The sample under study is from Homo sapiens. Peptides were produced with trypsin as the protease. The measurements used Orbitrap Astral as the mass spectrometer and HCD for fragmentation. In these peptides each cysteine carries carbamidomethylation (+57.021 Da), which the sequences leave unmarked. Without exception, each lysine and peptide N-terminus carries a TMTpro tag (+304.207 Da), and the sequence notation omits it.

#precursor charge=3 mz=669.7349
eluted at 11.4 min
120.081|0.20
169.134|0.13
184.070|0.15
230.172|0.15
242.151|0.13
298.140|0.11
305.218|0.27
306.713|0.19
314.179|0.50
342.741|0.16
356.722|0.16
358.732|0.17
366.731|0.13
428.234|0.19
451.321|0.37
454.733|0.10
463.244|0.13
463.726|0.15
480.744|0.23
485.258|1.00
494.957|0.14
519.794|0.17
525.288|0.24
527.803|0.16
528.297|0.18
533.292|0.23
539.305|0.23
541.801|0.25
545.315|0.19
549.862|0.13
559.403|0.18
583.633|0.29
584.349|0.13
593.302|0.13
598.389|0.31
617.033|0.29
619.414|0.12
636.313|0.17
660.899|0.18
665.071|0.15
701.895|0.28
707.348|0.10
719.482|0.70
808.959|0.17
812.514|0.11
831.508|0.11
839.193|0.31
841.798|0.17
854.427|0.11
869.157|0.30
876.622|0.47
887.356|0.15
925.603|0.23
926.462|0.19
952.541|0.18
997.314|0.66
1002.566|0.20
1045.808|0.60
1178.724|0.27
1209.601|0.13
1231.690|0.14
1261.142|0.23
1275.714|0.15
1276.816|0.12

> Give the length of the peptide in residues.
Residue count: 12.

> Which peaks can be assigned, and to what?
451.321  y1 +K
598.389  y2 +F
812.514  y4 +TI
925.603  y5 +I
314.179  b3(2+) +ANH
428.234  b5(2+) +LD
485.258  b6(2+) +N
541.801  b7(2+) +I
533.292  b7-17(2+)
120.081  imm F

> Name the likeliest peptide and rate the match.
1. ANHLDNIITIFK, firm, 99%

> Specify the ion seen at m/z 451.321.
m/z 451.321: y1, the last residue (K), charge 1+.